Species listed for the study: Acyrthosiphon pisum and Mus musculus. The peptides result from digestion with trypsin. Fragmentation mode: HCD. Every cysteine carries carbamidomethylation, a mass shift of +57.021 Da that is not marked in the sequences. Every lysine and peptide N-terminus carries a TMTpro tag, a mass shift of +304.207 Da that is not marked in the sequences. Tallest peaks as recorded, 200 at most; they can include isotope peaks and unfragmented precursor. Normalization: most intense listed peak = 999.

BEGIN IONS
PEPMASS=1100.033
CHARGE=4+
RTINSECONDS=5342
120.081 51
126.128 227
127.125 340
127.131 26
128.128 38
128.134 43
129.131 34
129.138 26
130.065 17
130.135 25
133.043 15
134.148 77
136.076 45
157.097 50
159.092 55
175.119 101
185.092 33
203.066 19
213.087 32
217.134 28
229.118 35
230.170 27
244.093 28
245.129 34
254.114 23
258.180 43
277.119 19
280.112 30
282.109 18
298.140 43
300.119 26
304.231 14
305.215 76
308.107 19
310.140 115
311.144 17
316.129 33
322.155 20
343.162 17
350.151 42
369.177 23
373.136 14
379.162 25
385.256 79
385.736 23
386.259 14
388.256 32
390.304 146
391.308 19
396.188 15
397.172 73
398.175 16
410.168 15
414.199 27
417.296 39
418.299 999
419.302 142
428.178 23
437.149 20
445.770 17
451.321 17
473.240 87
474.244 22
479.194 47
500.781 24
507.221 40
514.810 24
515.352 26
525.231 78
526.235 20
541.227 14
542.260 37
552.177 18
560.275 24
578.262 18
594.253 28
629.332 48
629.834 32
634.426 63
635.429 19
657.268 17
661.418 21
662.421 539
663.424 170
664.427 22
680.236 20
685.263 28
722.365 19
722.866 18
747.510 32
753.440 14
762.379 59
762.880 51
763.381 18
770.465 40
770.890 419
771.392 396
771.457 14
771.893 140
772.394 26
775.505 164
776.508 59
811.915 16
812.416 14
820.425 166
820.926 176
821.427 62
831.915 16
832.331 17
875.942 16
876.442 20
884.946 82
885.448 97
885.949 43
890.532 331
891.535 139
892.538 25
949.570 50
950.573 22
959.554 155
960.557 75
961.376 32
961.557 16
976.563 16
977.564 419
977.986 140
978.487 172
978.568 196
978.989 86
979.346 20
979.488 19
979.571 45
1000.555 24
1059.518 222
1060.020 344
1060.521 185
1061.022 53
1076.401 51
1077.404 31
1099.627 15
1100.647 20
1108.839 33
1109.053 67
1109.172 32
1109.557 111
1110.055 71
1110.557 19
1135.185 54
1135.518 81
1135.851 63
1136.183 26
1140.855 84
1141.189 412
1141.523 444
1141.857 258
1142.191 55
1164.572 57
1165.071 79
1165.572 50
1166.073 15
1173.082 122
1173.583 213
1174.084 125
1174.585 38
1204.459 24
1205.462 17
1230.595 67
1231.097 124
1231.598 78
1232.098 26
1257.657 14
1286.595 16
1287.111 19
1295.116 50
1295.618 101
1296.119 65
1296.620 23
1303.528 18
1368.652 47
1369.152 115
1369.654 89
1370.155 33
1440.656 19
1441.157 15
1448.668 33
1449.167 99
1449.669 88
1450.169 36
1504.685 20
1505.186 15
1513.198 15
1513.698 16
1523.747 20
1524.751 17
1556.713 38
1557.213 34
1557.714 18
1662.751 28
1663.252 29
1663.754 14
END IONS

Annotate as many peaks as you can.
F immonium (120.081) | reporter (126.128) | reporter (127.125) | reporter (127.131) | reporter (128.128) | reporter (128.134) | reporter (129.131) | reporter (129.138) | reporter (130.135) | C(cam) immonium (133.043) | reporter (134.148) | Y immonium (136.076) | internal SP-CO (157.097) | W immonium (159.092) | y1 (175.119) | internal SP (185.092) | internal DS (203.066) | internal PD (213.087) | internal PF-CO (217.134) | internal LD (229.118) | internal DQ (244.093) | internal PF (245.129) | internal FE (277.119) | internal CF-CO (280.112) | internal DSP-H2O (282.109) | internal DSP (300.119) | whole tag (305.215) | internal CF (308.107) | internal PPD (310.140) | internal PPD 13C (311.144) | internal WE (316.129) | internal YW-CO (322.155) | internal DQV (343.162) | internal YW (350.151) | internal EDQ (373.136) | y3 (385.256) | y6++ (385.736) | y3 13C (386.259) | a1 (390.304) | a1 13C (391.308) | internal DSPP (397.172) | internal DSPP 13C (398.175) | b1 (418.299) | b1 13C (419.302) | internal PDSQ (428.178) | internal CFE (437.149) | internal PFLD (473.240) | internal PFLD 13C (474.244) | internal YWE (479.194) | y8++ (500.781) | b2 (515.352) | internal PPDSQ (525.231) | internal PPDSQ 13C (526.235) | internal PGEQE (541.227) | internal CFED (552.177) | internal PFLDS (560.275) | internal VYWE (578.262) | y10++ (629.332) | y10++ 13C (629.834) | a3 (634.426) | a3 13C (635.429) | b3 (662.421) | b3 13C (663.424) | b3 13C2 (664.427) | internal PPDSQC (685.263) | y12++ (722.365) | y12++ 13C (722.866) | a4 (747.510) | y6-NH3 (753.440) | y13-NH3++ (762.379) | y13-NH3++ 13C (762.880) | y13-NH3++ 13C2 (763.381) | y6 (770.465) | y13++ (770.890) | y13++ 13C (771.392) | y13++ 13C2 (771.893) | y13++ 13C3 (772.394) | b4 (775.505) | b4 13C (776.508) | y14-NH3++ (811.915) | y14-NH3++ 13C (812.416) | y14++ (820.425) | y14++ 13C (820.926) | y14++ 13C2 (821.427) | y15-H2O++ (875.942) | y15-H2O++ 13C (876.442) | y15++ (884.946) | y15++ 13C (885.448) | y15++ 13C2 (885.949) | b5 (890.532) | b5 13C (891.535) | b5 13C2 (892.538) | a6 (949.570) | a6 13C (950.573) | b6-H2O (959.554) | b6-H2O 13C (960.557) | b6-H2O 13C2 (961.557) | b6 (977.564) | y16++ (977.986) | y16++ 13C (978.487) | b6 13C (978.568) | y16++ 13C2 (978.989) | y16++ 13C3 (979.488) | y8 (1000.555) | y17++ (1059.518) | y17++ 13C (1060.020) | y17++ 13C2 (1060.521) | y17++ 13C3 (1061.022) | y18++ (1109.053) | y18++ 13C (1109.557) | y18++ 13C2 (1110.055) | y18++ 13C3 (1110.557) | y28+++ (1140.855) | y19-NH3++ (1164.572) | y19-NH3++ 13C (1165.071) | y19-NH3++ 13C2 (1165.572) | y19-NH3++ 13C3 (1166.073) | y19++ (1173.082) | y19++ 13C (1173.583) | y19++ 13C2 (1174.084) | y19++ 13C3 (1174.585) | y20++ (1230.595) | y20++ 13C (1231.097) | y20++ 13C2 (1231.598) | y20++ 13C3 (1232.098) | y10 (1257.657) | y21-NH3++ (1286.595) | y21++ (1295.116) | y21++ 13C (1295.618) | y21++ 13C2 (1296.119) | y21++ 13C3 (1296.620) | y22++ (1368.652) | y22++ 13C (1369.152) | y22++ 13C2 (1369.654) | y22++ 13C3 (1370.155) | y23++ (1448.668) | y23++ 13C (1449.167) | y23++ 13C2 (1449.669) | y23++ 13C3 (1450.169) | y13-NH3 (1523.747) | y13-NH3 13C (1524.751)

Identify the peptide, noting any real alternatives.
LPFLDSPPDSQCFEDQVYWEVPGEQETETQRPLR, very high, 99%